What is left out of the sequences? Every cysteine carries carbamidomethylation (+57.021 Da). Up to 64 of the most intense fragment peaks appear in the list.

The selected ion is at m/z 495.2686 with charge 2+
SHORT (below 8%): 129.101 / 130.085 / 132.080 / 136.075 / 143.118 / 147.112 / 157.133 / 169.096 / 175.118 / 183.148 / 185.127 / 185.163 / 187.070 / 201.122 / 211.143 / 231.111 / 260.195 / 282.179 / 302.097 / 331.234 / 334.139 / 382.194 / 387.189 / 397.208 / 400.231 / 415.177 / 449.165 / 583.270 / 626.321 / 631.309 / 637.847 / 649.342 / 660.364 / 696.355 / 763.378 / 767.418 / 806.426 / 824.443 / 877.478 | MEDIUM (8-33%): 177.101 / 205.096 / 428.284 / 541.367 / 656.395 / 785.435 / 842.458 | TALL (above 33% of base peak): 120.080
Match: FGEDLPALK (confidence 99%)
Mods: none | Calculated mass: 988.5229 Da | Explained intensity: 89% | Bond coverage: 8 of 8 | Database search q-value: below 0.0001 | Protein: Calponin homology domain-containing protein (ebp-2, Q9XXA2) | Protein's organism: Caenorhabditis elegans | Measured neutral mass: 988.523 Da
Peak identities: {"147.112": "y(1) +K", "260.195": "y(2) +L", "331.234": "y(3) +A", "428.284": "y(4) +P", "541.367": "y(5) +L", "656.395": "y(6) +D", "785.435": "y(7) +E", "842.458": "y(8) +G", "205.096": "b(2) +FG", "334.139": "b(3) +E", "449.165": "b(4) +D", "129.101": "y(1)-18", "130.085": "y(1)-17", "824.443": "y(8)-18", "177.101": "a(2)", "157.133": "internal AL-28", "169.096": "internal PA", "183.148": "internal LP-28", "185.127": "internal AL", "187.070": "internal GE", "211.143": "internal LP", "282.179": "internal LPA", "302.097": "internal GED", "397.208": "internal DLPA", "415.177": "internal GEDL", "120.080": "immonium F"}

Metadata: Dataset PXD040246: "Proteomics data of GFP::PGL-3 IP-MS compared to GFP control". Organism: Caenorhabditis elegans. Recorded for this sample: material: embryos; treatment: heat stress (26 °C); extract: GFP-Trap immunoprecipitation. The proteins underwent trypsin digestion. Acquisition: HCD on Orbitrap Exploris 480.